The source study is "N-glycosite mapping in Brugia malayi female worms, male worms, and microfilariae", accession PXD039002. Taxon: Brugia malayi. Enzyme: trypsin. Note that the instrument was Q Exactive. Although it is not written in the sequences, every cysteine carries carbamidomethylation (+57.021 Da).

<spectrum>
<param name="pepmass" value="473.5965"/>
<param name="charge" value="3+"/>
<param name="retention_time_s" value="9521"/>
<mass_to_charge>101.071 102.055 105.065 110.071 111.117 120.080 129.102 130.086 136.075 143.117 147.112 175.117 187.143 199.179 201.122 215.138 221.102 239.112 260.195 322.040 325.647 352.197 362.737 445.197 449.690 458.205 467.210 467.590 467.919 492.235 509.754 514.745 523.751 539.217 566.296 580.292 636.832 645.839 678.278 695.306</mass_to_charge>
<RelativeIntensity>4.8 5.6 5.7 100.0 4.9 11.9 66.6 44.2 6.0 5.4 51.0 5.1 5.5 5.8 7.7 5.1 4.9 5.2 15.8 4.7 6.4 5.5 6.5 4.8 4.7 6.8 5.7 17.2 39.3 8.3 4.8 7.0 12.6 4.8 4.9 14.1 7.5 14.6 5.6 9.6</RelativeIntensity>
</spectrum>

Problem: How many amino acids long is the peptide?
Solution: Residue count: 12.

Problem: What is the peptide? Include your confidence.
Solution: KDEQGHHTLIIK
Assignment confidence: high
Lower-ranked matches: none

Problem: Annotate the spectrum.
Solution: imm. H (110.07), y(1)-H2O (129.10), y(1) (147.11), y(1)-NH3 (130.09), prec-NH3 3+ (467.92), prec-H2O 3+ (467.59), y(2) (260.20), y(11) 2+ (645.84), b(10) 2+ (580.29), b(9) 2+ (523.75), b(6) (695.31), b(11) 2+ (636.83), b(9)-H2O 2+ (514.75), b(8)-H2O 2+ (458.21), y(6) 2+ (362.74), b(8) 2+ (467.21), imm. E (102.06), b(6)-NH3 (678.28), int. HTL (352.20), y(3) 2+ (187.14), int. HT (239.11), int. TL (215.14), int. HT-H2O (221.10), imm. Q (101.07)

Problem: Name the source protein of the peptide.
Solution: Immunoglobulin I-set domain containing protein (Bm2092, A0A4E9FFJ6), residues 2987 to 2998 (other genes whose proteins hold it: 1).